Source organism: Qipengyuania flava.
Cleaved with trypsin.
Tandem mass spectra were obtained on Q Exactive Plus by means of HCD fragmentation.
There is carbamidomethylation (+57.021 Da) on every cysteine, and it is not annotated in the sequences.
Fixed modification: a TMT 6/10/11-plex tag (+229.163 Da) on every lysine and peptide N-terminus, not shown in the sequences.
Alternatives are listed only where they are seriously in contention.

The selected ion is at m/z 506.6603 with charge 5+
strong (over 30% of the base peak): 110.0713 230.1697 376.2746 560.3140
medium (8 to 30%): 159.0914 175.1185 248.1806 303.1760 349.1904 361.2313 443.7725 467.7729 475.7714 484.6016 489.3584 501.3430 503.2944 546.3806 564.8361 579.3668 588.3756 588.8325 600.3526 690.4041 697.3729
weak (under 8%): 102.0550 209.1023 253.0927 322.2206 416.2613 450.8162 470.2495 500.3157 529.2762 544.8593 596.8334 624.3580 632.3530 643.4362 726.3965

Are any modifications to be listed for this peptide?
Yes, specifically oxidation on M1.

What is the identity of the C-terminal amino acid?
R, that is, arginine.

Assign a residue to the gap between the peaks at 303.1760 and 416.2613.
The residue matching the gap of 113.0853 is leucine or isoleucine (L/I), residue mass 113.0841.

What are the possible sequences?
* M[Oxidation]TDKLEAHDWMHGSLQR (prob. 85%)
* MTDKLEAHDWM[Oxidation]HGSLQR (prob. 15%)
Too few site-determining ions to place the modification firmly.

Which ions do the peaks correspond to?
102.0550 [Imm-E] | 110.0713 [Imm-H] | 159.0914 [Imm-W] | 175.1185 [y1] | 209.1023 [internal AH] | 230.1697 [tag ion] | 253.0927 [internal HD] | 303.1760 [y2] | 349.1904 [y6++] | 416.2613 [y3] | 475.7714 [b4++] | 503.2944 [y4] | 560.3140 [y5] | 596.8334 [b6++] | 632.3530 [b7++] | 697.3729 [y6]

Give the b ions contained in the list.
b4, b6 and b7.